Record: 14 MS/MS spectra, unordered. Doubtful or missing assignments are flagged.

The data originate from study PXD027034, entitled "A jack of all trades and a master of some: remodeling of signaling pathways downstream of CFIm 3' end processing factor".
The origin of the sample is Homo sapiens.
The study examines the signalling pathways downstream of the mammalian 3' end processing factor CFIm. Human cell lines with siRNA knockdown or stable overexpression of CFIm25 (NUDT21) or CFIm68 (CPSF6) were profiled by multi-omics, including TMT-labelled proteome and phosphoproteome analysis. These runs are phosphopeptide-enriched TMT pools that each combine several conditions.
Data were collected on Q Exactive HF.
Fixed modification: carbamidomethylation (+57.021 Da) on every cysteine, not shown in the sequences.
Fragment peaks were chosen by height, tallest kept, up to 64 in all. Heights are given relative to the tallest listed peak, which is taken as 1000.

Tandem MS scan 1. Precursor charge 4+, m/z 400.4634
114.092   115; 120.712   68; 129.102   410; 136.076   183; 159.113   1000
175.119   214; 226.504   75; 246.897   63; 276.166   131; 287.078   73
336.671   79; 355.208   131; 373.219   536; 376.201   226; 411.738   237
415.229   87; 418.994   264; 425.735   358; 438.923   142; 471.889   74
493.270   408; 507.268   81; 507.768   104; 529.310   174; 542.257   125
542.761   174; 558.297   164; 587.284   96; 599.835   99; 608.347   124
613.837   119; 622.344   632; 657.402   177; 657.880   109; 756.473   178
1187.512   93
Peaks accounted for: y1-18 129.10, a2 159.11, b4-98 355.21, y4 529.31, b11-98^2+ 599.84, y10-98^2+ 608.35, y5 657.40, y11-98^2+ 657.88, y6 756.47
Interpretation: SVVS[Phospho]FDKVKEPRK 95%
PTMs: phosphorylation on S4; Chemical formula: C68H116N19O23P; Intensity explained: 33%; Cleavages seen: 3 of 12; Taxon: Homo sapiens

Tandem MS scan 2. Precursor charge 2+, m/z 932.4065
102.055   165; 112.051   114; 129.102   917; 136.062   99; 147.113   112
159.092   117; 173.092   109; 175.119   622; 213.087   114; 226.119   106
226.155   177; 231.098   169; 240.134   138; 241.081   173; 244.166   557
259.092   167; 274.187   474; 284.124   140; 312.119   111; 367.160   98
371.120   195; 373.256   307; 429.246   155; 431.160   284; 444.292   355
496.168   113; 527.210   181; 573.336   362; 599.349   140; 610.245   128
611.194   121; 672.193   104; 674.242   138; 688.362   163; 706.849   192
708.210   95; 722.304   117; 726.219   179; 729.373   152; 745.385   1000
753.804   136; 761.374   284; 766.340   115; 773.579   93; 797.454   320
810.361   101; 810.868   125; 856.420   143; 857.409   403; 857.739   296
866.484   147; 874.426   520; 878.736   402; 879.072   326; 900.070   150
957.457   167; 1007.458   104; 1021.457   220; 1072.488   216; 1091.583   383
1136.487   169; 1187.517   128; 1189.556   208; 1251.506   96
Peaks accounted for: no assignments
Interpretation: unassigned

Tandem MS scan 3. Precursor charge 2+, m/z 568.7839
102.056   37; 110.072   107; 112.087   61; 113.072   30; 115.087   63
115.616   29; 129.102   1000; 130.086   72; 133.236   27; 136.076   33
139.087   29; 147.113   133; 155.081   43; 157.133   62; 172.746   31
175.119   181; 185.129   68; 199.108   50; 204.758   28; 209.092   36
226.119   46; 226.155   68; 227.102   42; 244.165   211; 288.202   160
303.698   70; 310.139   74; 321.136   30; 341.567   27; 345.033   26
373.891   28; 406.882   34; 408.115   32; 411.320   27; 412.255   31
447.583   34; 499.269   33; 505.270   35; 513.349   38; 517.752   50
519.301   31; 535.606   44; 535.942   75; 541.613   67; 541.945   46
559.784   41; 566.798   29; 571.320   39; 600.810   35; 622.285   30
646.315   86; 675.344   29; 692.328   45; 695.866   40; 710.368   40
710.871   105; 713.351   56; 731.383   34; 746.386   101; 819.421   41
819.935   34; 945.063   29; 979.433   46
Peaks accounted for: no assignments
Interpretation: unassigned

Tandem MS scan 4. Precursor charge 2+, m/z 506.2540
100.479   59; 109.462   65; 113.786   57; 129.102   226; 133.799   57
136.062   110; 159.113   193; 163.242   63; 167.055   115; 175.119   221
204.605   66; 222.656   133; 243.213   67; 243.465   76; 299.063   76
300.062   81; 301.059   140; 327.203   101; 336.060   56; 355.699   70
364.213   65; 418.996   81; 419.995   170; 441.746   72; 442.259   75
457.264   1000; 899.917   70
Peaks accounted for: no assignments
Interpretation: no reliable match

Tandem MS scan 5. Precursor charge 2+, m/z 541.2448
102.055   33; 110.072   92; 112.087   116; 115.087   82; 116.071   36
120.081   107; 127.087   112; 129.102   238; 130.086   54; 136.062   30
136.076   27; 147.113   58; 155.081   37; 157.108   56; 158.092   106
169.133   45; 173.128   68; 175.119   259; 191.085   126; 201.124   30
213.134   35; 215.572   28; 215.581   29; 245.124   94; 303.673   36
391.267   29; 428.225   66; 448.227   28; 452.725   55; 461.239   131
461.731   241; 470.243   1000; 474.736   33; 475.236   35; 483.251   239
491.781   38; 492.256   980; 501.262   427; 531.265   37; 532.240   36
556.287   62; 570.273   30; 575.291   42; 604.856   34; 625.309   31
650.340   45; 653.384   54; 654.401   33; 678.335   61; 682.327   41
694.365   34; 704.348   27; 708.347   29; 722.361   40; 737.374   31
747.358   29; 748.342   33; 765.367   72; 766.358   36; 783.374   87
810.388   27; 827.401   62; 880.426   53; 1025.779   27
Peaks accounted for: imm R-17 112.09, imm F 120.08, y1-18 157.11, y1-17 158.09, y1 175.12, y2-17 245.12, b4-98 428.23, p-98^2+ 492.26, p-18^2+ 532.24, y4 556.29, b5-98 575.29, y5-98 625.31, b6-98 722.36, y7-98 827.40
Interpretation: RTTS[Phospho]FFSR 85%; alternatively RT[Phospho]TSFFSR 5%; alternatively RTT[Phospho]SFFSR 5%
Too few site-determining ions to place the modification firmly.
PTMs: phosphorylation on S4; Chemical formula: C44H69N14O16P; Intensity explained: 33%; Cleavages seen: 2 of 7; Taxon: Homo sapiens

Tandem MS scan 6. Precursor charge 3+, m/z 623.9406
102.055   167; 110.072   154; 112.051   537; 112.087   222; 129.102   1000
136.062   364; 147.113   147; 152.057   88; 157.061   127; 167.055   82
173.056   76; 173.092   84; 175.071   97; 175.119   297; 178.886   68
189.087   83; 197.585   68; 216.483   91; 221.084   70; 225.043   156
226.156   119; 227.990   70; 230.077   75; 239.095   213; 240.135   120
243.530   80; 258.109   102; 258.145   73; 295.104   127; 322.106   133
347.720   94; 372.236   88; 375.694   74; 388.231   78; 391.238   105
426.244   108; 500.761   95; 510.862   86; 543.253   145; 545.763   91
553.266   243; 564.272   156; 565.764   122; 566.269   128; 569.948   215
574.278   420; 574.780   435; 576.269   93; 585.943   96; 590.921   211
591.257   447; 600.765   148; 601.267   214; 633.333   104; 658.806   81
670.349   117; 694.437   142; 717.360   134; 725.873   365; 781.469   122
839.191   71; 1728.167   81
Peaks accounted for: no assignments
Interpretation: unidentified

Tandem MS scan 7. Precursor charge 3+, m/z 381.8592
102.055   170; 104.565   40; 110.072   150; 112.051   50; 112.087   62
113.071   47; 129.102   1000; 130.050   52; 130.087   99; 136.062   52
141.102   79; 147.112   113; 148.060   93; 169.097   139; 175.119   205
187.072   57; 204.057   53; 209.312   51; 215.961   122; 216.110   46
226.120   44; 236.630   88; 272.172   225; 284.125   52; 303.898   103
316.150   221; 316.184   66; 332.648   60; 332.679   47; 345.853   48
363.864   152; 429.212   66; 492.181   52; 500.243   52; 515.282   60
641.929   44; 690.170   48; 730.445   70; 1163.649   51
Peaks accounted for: no assignments
Interpretation: none found

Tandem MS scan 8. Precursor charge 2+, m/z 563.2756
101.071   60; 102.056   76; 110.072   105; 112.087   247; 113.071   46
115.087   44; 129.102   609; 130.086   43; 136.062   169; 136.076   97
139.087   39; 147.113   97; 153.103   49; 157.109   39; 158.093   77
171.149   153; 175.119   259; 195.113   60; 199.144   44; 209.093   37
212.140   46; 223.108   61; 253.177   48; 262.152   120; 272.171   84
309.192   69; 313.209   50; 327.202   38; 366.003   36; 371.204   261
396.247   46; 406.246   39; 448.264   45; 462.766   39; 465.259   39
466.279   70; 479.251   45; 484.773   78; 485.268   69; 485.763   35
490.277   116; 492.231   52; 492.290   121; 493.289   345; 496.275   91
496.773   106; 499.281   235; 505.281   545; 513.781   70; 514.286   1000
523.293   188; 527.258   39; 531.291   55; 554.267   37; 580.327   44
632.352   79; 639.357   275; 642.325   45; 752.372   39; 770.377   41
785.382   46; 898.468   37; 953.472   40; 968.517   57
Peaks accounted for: no assignments
Interpretation: unknown

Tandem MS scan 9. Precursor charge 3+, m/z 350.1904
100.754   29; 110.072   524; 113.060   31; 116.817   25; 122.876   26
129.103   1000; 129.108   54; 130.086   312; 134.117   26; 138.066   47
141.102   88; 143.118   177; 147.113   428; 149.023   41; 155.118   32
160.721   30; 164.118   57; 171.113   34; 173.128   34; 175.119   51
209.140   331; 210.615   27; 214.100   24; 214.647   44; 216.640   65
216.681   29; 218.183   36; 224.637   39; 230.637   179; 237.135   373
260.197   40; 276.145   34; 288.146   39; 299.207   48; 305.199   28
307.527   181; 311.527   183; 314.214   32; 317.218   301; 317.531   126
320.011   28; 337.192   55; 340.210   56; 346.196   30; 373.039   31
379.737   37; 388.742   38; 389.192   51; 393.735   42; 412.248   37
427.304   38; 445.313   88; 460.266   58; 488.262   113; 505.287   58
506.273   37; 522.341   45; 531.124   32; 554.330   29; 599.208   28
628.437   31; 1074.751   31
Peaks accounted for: imm H 110.07, y1-18 129.10, y1-17 130.09, internal GI-28 143.12, y1 147.11, internal GI 171.11, a2 209.14, y4-17^2+ 214.65, b2 237.14, y2 260.20, y3-18 299.21, y6-98^2+ 314.21, y3 317.22, p-98^3+ 317.53, b7-98^2+ 346.20, y4-18 427.30, y4 445.31, b5-98 506.27
Interpretation: HVSS[Phospho]LKGIK 75%; alternatively HVS[Phospho]SLKGIK 25%
Too few site-determining ions to place the modification firmly.
Taxon: Homo sapiens

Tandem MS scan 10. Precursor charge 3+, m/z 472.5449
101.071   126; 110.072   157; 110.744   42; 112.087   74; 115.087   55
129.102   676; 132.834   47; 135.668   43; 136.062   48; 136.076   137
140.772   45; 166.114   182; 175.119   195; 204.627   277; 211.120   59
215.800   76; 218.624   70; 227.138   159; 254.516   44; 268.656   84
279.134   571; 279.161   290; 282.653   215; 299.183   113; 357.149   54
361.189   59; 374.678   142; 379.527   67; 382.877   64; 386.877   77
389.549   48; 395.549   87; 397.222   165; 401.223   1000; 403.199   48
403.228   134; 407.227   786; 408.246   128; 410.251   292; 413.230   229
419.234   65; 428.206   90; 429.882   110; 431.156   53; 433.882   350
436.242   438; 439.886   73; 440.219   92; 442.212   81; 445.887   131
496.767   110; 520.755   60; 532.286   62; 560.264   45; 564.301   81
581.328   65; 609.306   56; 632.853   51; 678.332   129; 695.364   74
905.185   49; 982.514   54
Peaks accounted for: no assignments
Interpretation: unknown

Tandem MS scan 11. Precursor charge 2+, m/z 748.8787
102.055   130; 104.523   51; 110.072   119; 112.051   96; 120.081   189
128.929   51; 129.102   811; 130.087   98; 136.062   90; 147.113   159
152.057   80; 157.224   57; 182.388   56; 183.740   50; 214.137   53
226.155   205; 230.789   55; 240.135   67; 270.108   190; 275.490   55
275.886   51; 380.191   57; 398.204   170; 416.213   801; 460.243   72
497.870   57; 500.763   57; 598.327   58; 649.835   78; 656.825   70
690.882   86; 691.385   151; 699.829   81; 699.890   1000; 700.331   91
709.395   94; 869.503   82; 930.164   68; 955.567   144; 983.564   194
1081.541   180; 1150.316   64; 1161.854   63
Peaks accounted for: no assignments
Interpretation: unidentified

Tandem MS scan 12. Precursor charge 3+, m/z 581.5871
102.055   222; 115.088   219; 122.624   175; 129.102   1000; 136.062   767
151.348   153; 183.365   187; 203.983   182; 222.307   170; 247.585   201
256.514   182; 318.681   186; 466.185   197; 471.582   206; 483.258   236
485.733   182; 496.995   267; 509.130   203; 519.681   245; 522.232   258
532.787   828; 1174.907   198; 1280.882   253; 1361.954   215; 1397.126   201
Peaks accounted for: no assignments
Interpretation: no reliable match

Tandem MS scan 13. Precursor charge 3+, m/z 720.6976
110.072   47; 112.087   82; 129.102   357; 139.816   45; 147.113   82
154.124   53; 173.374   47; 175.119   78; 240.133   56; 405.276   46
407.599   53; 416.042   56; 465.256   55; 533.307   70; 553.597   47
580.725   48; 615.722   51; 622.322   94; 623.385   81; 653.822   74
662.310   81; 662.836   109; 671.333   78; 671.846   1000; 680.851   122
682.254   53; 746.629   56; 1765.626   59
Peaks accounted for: no assignments
Interpretation: not identified

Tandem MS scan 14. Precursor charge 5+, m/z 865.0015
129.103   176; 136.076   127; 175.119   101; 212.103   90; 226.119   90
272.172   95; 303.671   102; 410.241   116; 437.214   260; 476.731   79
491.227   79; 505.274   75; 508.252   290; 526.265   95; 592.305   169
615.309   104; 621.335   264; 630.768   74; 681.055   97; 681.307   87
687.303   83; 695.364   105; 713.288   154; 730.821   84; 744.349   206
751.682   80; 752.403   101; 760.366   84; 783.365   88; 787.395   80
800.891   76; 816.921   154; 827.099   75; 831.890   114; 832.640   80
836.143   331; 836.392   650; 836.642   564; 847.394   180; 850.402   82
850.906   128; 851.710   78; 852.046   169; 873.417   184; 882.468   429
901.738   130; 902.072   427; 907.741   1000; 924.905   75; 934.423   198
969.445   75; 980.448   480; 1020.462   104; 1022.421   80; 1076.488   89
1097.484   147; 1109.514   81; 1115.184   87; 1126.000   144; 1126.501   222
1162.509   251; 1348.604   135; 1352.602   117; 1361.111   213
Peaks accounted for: no assignments
Interpretation: none found